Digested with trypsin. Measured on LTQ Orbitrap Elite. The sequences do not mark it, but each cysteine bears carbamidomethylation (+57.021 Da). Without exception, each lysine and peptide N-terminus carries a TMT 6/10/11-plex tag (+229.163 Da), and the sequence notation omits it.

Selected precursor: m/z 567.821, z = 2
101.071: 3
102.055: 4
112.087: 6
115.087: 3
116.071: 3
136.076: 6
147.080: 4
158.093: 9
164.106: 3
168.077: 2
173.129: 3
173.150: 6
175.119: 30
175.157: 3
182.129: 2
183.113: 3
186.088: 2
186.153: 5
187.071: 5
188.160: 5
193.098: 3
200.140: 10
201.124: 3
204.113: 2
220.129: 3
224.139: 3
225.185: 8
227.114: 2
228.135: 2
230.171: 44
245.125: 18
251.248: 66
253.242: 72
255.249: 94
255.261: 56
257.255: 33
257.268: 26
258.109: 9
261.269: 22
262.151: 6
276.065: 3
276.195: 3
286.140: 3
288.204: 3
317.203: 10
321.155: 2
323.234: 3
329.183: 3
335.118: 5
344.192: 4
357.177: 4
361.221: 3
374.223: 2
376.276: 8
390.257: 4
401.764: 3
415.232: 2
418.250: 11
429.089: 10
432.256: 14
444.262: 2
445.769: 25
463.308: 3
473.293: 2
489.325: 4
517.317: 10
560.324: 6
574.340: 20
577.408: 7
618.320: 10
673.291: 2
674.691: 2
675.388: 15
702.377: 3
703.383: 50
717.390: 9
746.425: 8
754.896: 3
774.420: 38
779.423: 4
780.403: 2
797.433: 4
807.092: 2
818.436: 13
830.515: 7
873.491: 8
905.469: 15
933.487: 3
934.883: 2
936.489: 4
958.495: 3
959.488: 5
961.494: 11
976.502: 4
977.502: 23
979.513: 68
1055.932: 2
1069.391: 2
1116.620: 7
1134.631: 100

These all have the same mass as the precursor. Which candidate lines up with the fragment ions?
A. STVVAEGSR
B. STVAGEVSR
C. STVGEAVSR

Select C (STVGEAVSR).

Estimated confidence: near certain
Assignments: 1134.631: p | 703.383: b5 | 230.171: cleaved tag | 774.420: b6 | 175.119: y1 | 574.340: b4 | 245.125: y2-NH3 | 675.388: a5 | 432.256: y4 | 818.436: y8 | 418.250: b2 | 618.320: y6 | 517.317: b3 | 317.203: b1 | 158.093: y1-NH3 | 258.109: int(GEA) | 717.390: y7 | 873.491: b7 | 746.425: a6 | 112.087: imm. R-NH3 | 262.151: y2 | 390.257: a2 | 102.055: imm. E | 344.192: y3-NH3 | 357.177: int(VGEA) | 489.325: a3 | 361.221: y3 | 286.140: int(VGE) | 415.232: y4-NH3